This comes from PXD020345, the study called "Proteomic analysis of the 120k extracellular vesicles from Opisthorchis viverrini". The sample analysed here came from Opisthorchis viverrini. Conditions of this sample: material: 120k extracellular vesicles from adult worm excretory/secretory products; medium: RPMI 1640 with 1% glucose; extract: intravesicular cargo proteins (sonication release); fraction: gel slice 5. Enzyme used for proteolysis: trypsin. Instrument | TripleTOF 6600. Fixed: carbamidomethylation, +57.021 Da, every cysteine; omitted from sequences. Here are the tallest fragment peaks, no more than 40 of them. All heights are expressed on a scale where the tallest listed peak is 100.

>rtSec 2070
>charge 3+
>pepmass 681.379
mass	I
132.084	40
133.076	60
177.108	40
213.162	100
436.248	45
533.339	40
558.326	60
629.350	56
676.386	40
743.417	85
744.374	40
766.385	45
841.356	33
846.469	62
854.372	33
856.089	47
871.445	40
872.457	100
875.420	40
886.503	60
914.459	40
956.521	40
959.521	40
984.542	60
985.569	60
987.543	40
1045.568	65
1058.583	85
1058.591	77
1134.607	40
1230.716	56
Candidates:
1. AKFDEALALVLQNAPINSK	fairly high, 90%
Molecular formula: C92H152N24O28; Calculated monoisotopic mass: 2041.1208 Da; Cleavages seen: 7 of 18; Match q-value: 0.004; Measured neutral mass: 2041.115 Da
What each peak is:
436.25	y8++
558.33	y5
629.35	y6
743.42	y7
846.47	b8
871.45	y8
959.52	b9
984.54	y9
1058.59	b10